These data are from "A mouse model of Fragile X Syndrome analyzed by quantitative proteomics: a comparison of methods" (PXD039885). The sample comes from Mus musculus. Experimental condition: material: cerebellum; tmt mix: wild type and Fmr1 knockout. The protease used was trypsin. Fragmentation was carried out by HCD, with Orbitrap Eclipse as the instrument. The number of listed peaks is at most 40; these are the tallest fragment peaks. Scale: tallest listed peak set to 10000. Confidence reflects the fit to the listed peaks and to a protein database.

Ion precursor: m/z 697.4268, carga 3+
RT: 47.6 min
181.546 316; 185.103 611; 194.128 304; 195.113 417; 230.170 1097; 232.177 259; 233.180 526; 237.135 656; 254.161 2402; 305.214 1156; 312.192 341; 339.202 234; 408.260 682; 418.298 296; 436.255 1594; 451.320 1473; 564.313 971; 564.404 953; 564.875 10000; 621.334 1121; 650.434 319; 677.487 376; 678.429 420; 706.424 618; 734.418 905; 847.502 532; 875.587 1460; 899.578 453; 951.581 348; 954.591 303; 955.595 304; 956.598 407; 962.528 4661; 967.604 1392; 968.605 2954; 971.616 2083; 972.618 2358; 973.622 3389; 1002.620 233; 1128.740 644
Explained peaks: int(PR) = 254.16, cleaved tag = 305.21, int(PTI) = 312.19, a1+ = 408.26, b1+ = 436.26, y1+ = 451.32, b2+ = 564.31, y2+ = 564.40, y7++ = 564.88, b3+ = 621.33, y3+ = 677.49, int(PRPTII) = 678.43, a4+ = 706.42, b4+ = 734.42, b5+ = 847.50, y5+ = 875.59, b6+ = 962.53, y7+ = 1128.74
Peptide: (tmtpro)-MQGILDPRPTIIK(tmtpro) [99%]
Formula: C82[13C]14H166N20[15N]4O24S
Share of listed intensity explained: 61%
Bond coverage: 10 of 12
Source protein: Gephyrin (Gphn, Q8BUV3)
Protein's organism: Mus musculus